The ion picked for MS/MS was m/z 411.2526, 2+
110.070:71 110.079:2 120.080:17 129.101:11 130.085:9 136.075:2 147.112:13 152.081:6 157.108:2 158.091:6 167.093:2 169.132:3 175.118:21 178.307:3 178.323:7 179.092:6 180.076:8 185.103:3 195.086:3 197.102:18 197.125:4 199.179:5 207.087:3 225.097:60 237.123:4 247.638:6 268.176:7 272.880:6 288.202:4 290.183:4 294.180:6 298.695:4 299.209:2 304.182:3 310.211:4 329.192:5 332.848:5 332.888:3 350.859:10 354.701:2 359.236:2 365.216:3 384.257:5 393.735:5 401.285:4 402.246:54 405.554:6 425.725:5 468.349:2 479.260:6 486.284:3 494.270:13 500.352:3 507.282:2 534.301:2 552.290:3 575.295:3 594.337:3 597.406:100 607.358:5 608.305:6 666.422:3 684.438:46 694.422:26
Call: HSPVLLR
Posterior probability: 99%
Molecular formula: C37H64N12O9; Precursor mass error: -1.5 ppm; Precursor neutral mass: 820.491 Da; Order taken from the database: none
Fragment matches: 110.070 Imm-H; 157.108 y1-H2O; 158.091 y1-NH3; 175.118 y1; 197.102 a2; 207.087 b2-H2O; 225.097 b2; 288.202 y2; 299.209 y5^2+; 310.211 PVL internal; 384.257 y3-NH3; 401.285 y3; 402.246 precursor-H2O^2+; 500.352 y4; 534.301 b5; 597.406 y5; 666.422 y6-H2O; 684.438 y6

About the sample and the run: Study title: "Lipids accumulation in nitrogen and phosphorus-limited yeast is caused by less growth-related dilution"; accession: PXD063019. Organisms in this study: Yarrowia lipolytica and Rhodotorula toruloides. The digestion used trypsin. The spectra were recorded with HCD fragmentation.